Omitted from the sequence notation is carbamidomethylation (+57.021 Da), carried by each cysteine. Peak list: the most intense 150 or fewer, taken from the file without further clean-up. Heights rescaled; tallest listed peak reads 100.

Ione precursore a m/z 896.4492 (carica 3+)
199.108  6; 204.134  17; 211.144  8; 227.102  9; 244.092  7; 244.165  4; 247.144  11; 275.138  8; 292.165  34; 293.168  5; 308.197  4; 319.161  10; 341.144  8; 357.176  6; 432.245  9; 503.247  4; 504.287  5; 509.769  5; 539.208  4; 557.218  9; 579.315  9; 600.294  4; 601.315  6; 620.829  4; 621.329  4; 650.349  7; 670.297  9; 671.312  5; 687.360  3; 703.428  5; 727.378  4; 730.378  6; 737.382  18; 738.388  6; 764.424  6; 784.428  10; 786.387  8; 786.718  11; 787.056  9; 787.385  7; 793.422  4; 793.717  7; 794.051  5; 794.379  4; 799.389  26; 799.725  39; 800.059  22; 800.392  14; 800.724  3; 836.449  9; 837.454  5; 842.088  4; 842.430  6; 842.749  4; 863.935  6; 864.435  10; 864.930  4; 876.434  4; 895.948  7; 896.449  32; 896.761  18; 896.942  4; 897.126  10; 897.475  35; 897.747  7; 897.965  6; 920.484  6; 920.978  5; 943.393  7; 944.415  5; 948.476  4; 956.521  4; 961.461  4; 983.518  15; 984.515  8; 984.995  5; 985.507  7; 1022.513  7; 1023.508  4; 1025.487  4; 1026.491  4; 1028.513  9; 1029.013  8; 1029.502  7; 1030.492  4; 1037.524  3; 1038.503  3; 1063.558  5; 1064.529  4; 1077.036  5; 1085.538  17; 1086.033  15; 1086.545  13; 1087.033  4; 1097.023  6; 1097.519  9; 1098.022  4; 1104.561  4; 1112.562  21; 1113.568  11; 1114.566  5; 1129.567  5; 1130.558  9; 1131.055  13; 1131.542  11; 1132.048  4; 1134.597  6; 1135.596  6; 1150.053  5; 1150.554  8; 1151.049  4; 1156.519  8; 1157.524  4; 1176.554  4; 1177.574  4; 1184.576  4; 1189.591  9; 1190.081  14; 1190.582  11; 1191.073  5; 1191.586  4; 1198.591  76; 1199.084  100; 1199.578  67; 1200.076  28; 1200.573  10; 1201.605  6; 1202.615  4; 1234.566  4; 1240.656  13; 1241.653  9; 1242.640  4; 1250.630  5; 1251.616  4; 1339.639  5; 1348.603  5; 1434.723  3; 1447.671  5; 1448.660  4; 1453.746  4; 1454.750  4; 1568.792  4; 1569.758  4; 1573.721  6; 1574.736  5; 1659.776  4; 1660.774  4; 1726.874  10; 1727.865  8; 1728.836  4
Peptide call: YKPENSEISADNVKEFVSAFLDGK, 99%
Formula: C120H183N29O41; Theoretical neutral mass: 2686.3126 Da; Mass error: +4.9 ppm; Explained intensity: 61%; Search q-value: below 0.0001; Protein: Protein disulfide-isomerase (100121753, A0A7M7G6G1); Residues: 326-349; Species: Nasonia vitripennis; Precursor neutral mass: 2686.326 Da; Residues the ladder does not order: S9-A10, G23-K24
Assignments: 199.108: int. PE-28, 204.134: y2, 227.102: int. PE, 244.092: int. EN, 247.144: int. FV, 275.138: b2-17, 292.165: b2, 293.168: b2 iso1, 319.161: y3, 341.144: int. PEN, 432.245: y4, 557.218: int. PENSE, 579.315: y5, 620.829: y11(2+), 621.329: y11(2+) iso1, 650.349: y6, 727.378: y13(2+), 737.382: y7, 738.388: y7 iso1, 799.389: y22(3+), 799.725: y22(3+) iso1, 800.059: y22(3+) iso2, 800.392: y22(3+) iso3, 836.449: y8, 837.454: y8 iso1, 842.088: y23(3+), 842.430: y23(3+) iso1, 863.935: y16(2+), 864.435: y16(2+) iso1, 864.930: y16(2+) iso2, 896.449: precursor(3+), 920.484: y17(2+), 920.978: y17(2+) iso1, 961.461: b8, 983.518: y9, 984.515: y9 iso1, 984.995: y18(2+), 1028.513: y19(2+), 1029.013: y19(2+) iso1, 1030.492: b9-18, 1085.538: y20(2+), 1086.033: y20(2+) iso1, 1112.562: y10, 1113.568: y10 iso1, 1114.566: y10 iso2, 1150.053: y21(2+), 1150.554: y21(2+) iso1, 1151.049: y21(2+) iso2, 1189.591: y22-18(2+), 1198.591: y22(2+), 1199.084: y22(2+) iso1, 1199.578: y22(2+) iso2, 1200.076: y22(2+) iso3, 1234.566: b11, 1240.656: y11, 1241.653: y11 iso1, 1348.603: b12, 1447.671: b13, 1568.792: y14, 1726.874: y16, 1727.865: y16 iso1

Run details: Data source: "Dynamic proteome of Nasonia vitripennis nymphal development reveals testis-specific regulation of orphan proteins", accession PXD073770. Sample source (organism): Nasonia vitripennis. The proteins underwent trypsin digestion. The measurements were made on Q Exactive HF.